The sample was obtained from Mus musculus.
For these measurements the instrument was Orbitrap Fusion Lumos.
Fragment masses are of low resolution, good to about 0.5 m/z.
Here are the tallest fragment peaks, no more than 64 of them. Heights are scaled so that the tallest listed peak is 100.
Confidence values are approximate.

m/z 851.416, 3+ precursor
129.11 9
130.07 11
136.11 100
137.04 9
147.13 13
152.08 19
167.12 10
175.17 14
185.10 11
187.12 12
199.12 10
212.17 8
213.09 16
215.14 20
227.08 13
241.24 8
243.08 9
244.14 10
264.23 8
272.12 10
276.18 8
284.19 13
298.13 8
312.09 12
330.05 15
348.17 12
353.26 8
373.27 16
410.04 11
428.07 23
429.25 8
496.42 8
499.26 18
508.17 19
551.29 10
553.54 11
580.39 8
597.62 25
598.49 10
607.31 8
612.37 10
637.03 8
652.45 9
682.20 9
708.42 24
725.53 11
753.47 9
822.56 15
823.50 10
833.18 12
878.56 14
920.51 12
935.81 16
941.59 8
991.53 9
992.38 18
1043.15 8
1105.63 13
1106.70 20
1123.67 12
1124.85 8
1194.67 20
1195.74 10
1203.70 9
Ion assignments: 147.13 y1 +K | 276.18 y2 +E | 373.27 y3 +P | 187.12 y3^2 | 920.51 y8 | 991.53 y9 +A | 496.42 y9^2 | 243.08 b2 +LE | 1123.67 b10 | 129.11 y1-H2O | 499.26 y5-H3PO4 | 580.39 y5-NH3 | 612.37 y6-H3PO4 | 725.53 y7-H3PO4 | 822.56 y8-H3PO4 | 353.26 b3-H2O | 551.29 b5-H2O | 1194.67 b22-H2O^2 | 215.14 a2 | 553.54 y11-H3PO4^2 or b10-H2O^2 | 1105.63 b10-H2O or y11-H3PO4 | 1106.70 y10 or y21-H3PO4^2 | 1203.70 y11 or b22^2 | 1124.85 b10 iso1
Assignment: LEQTPVRDPSPEPDAPLLGS(ph)PEK (99%)
Intensity explained: 33%
From protein: Protein CASC3 (Casc3, Q8K3W3)
Precursor neutral mass: 2551.226 Da